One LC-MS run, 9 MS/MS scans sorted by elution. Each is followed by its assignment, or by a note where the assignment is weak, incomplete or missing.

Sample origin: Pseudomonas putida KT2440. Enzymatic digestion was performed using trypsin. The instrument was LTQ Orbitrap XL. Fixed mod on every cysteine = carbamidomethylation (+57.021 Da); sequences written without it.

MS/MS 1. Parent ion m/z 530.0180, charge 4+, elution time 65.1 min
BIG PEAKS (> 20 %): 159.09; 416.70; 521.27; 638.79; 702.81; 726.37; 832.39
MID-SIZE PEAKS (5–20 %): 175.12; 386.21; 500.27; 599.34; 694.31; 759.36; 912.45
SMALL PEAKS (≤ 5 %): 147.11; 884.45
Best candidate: KEELVIQSEHYRGEQDR selected as M+1
ID confidence: fairly confident
Lower-ranked matches: none found
Modified residues: none | Bonds covered: 5 of 16 | Order taken from the database: K1-L4, S8-D16
Fragment annotation: 175.12 -> y1+; 500.27 -> b4+; 599.34 -> b5+; 638.79 -> y10++; 694.31 -> y11-NH3++; 702.81 -> y11++; 759.36 -> y12++

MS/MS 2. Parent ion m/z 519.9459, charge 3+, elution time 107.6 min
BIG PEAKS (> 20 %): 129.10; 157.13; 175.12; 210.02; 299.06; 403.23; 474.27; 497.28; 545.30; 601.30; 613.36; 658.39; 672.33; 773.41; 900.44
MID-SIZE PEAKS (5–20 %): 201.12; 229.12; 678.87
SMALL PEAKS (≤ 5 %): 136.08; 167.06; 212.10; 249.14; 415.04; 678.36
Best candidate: KATN(+0.98)GQALDLAAVER
ID confidence: leaning
Lower-ranked matches: KATNGQ(+0.98)ALDLAAVER (doubtful)
Fragment annotation (top candidate): 175.12 -> y1+; 201.12 -> LD-CO internal; 229.12 -> LD internal; 403.23 -> y3+; 474.27 -> y4+; 545.30 -> y5+; 601.30 -> b6+; 658.39 -> y6+; 672.33 -> b7+; 773.41 -> y7+; 900.44 -> b9+

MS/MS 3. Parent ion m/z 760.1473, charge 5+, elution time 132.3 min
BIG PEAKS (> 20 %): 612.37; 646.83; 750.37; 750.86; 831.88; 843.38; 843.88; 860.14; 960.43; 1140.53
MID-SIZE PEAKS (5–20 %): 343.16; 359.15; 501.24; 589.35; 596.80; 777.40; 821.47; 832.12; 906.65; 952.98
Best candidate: TAADLGMTNSHFM(+15.99)NPTGLPHPEHYSSAHDMATLAR selected as M+2
ID confidence: doubtful
Lower-ranked matches: TAADLGM(+15.99)TNSHFMNPTGLPHPEHYSSAHDMATLAR selected as M+2 (doubtful)
Fragment annotation (top candidate): 359.15 -> b4+; 777.40 -> y7+; 843.38 -> y15++; 843.88 -> y15++ isotope; 960.43 -> y17++

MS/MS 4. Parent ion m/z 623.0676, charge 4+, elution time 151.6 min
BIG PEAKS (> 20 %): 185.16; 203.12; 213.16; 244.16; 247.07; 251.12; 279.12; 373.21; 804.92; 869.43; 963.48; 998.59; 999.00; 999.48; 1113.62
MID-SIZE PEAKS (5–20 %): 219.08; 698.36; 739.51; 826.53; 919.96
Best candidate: IVFMASTEGGVDIEKVAHETPEK selected as M+2
ID confidence: tentative
Lower-ranked matches: IVFMASTEGGVDIEKIAHDTPEK selected as M+2 (tentative)
Fragment annotation (top candidate): 185.16 -> a2+; 213.16 -> b2+; 251.12 -> FM-CO internal; 279.12 -> FM internal; 373.21 -> y3+; 698.36 -> y12++; 804.92 -> y15++; 869.43 -> y16++; 919.96 -> y17++; 963.48 -> y18++; 999.00 -> y19++

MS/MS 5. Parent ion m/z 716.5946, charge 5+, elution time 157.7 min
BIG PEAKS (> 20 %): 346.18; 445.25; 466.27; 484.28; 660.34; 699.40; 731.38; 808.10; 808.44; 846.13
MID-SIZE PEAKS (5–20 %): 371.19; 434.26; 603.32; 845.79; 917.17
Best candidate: MGTIESLRPVKIEGTKTPIGGGAGAIVGGVAGSAVGGGR selected as M+1
ID confidence: tentative
Lower-ranked matches: none found
Fragment annotation: 346.18 -> y4+; 445.25 -> y5+; 603.32 -> y7+; 660.34 -> y8+; 731.38 -> y9+; 808.10 -> b25+++; 808.44 -> b25+++ isotope; 845.79 -> b26+++; 846.13 -> b26+++ isotope

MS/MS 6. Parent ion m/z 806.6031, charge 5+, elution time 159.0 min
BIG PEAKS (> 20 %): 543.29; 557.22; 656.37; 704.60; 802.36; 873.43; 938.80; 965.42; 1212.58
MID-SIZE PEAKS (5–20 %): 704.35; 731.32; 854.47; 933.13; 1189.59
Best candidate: IRTGDLPTENDPVELTNQNTPLKVNGMLYACTAHSR selected as M+3
ID confidence: tentative
Lower-ranked matches: IRTGDLPTENDPVELTNQNTPLKVN(+0.98)GMLYACTAHSR selected as M+2 (doubtful)
Fragment annotation (top candidate): 543.29 -> b5+; 557.22 -> PTEND internal; 656.37 -> b6+; 731.32 -> y6+; 802.36 -> y7+; 854.47 -> b8+; 873.43 -> y23+++; 938.80 -> y25+++; 965.42 -> y8+; 1212.58 -> b11+

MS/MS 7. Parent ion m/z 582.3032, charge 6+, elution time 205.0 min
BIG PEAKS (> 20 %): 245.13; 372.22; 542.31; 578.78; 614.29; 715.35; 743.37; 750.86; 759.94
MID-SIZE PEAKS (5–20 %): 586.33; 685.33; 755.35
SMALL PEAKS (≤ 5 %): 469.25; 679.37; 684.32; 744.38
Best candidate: RAVEGTEFSILNDAFKGPTLIAFSNEHPGAAAR selected as M+2
ID confidence: tentative
Lower-ranked matches: RAVEGTEYSVLNDAFKGPTLIAFSNEHPGAAAR (doubtful)
Fragment annotation (top candidate): 542.31 -> y6+; 578.78 -> y11++; 614.29 -> y12++; 679.37 -> y7+; 743.37 -> b7+

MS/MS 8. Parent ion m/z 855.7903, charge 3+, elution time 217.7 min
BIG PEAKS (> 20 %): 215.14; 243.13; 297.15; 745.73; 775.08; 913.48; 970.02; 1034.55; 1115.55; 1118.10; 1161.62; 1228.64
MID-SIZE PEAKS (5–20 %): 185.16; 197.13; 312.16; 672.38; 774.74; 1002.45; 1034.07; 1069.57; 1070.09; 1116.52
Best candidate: ELSPAQISELMHLSDKLAGLNAAR selected as M+1
ID confidence: leaning
Lower-ranked matches: ELSPAQIAELM(+15.99)HLSDKLAGLNAAR selected as M+1 (doubtful)
Fragment annotation (top candidate): 215.14 -> a2+; 243.13 -> b2+; 297.15 -> PAQ internal; 312.16 -> b3-H2O+; 672.38 -> y7+; 745.73 -> y21+++; 774.74 -> y22+++; 775.08 -> y22+++ isotope; 913.48 -> y17++; 970.02 -> y18++; 1069.57 -> y20++; 1118.10 -> y21++; 1161.62 -> y22++

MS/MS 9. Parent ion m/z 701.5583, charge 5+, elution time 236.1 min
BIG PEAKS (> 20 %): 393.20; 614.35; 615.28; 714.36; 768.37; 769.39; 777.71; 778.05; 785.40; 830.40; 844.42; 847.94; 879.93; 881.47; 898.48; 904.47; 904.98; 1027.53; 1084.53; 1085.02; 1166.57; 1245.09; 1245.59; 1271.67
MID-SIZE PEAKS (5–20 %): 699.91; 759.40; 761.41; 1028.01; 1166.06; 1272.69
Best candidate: LMNAANVAIVSAYNDM(+15.99)LSAHQPYLHFPEQIK selected as M+2
ID confidence: fairly confident
Lower-ranked matches: LMNAANVAIVSAYN(+0.98)DM(+15.99)LSAHQPYLHFPEQIK selected as M+1 (doubtful)
Modified residues: oxidation on M16 | Bonds covered: 9 of 30 | Order taken from the database: L1-N6, V10-M16, S18-Q21, P22-H25, P27-K31
Fragment annotation (top candidate): 614.35 -> y5+; 615.28 -> b6+; 714.36 -> b7+; 761.41 -> y6+; 768.37 -> b8-NH3+; 785.40 -> b8+; 847.94 -> y14++; 898.48 -> b9+; 904.47 -> y15++; 1271.67 -> y10+